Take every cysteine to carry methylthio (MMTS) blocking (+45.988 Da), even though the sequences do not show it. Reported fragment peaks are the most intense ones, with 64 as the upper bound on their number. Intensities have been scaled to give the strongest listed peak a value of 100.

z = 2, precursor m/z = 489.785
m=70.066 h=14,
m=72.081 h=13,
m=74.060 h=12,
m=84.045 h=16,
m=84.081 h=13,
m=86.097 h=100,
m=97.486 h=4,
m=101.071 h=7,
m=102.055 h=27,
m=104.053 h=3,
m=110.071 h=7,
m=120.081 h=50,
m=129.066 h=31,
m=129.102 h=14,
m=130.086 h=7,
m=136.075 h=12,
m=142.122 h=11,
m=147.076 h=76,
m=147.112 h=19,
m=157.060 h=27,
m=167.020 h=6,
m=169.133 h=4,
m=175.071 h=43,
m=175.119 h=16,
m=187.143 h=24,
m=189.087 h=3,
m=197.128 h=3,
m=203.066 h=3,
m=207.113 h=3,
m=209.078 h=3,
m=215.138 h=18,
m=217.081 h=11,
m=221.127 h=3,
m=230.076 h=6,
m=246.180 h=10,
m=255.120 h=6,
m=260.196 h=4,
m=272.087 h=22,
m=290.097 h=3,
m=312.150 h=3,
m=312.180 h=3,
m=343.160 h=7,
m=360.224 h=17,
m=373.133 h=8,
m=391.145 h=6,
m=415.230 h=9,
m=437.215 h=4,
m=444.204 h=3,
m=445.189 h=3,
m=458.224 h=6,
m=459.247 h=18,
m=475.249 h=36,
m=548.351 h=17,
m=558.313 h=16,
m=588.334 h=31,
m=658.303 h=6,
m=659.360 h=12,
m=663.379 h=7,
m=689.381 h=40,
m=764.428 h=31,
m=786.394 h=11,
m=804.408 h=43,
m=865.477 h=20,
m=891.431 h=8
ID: ITTDFILR
Confidence in the match: very high
Mods: none | Monoisotopic mass: 977.5546 Da | Organism: Saccharomyces cerevisiae | Order not shown by the fragments: F5-L7
Explained peaks:
m=70.066 h=14 n/a,
m=72.081 h=13 n/a,
m=74.060 h=12 imm T,
m=84.045 h=16 n/a,
m=84.081 h=13 n/a,
m=86.097 h=100 imm L/I,
m=97.486 h=4 n/a,
m=101.071 h=7 n/a,
m=102.055 h=27 n/a,
m=104.053 h=3 n/a,
m=110.071 h=7 n/a,
m=120.081 h=50 imm F,
m=129.066 h=31 n/a,
m=129.102 h=14 n/a,
m=130.086 h=7 n/a,
m=136.075 h=12 n/a,
m=142.122 h=11 n/a,
m=147.076 h=76 n/a,
m=147.112 h=19 n/a,
m=157.060 h=27 n/a,
m=167.020 h=6 n/a,
m=169.133 h=4 n/a,
m=175.071 h=43 n/a,
m=175.119 h=16 y1,
m=187.143 h=24 a2,
m=189.087 h=3 n/a,
m=197.128 h=3 b2-H2O,
m=203.066 h=3 n/a,
m=207.113 h=3 n/a,
m=209.078 h=3 n/a,
m=215.138 h=18 b2,
m=217.081 h=11 n/a,
m=221.127 h=3 n/a,
m=230.076 h=6 n/a,
m=246.180 h=10 n/a,
m=255.120 h=6 n/a,
m=260.196 h=4 n/a,
m=272.087 h=22 n/a,
m=290.097 h=3 n/a,
m=312.150 h=3 n/a,
m=312.180 h=3 n/a,
m=343.160 h=7 n/a,
m=360.224 h=17 n/a,
m=373.133 h=8 n/a,
m=391.145 h=6 n/a,
m=415.230 h=9 n/a,
m=437.215 h=4 n/a,
m=444.204 h=3 n/a,
m=445.189 h=3 n/a,
m=458.224 h=6 n/a,
m=459.247 h=18 n/a,
m=475.249 h=36 n/a,
m=548.351 h=17 y4,
m=558.313 h=16 n/a,
m=588.334 h=31 n/a,
m=658.303 h=6 n/a,
m=659.360 h=12 n/a,
m=663.379 h=7 y5,
m=689.381 h=40 n/a,
m=764.428 h=31 y6,
m=786.394 h=11 n/a,
m=804.408 h=43 n/a,
m=865.477 h=20 y7,
m=891.431 h=8 n/a

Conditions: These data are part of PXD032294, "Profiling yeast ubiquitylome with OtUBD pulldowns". Organism of origin: Saccharomyces cerevisiae. Experimental condition: material: whole cell lysate, affinity pulldown eluate; medium: YPD; time: mid-exponential phase. Digestion of the proteins employed trypsin. Data were collected on Q Exactive.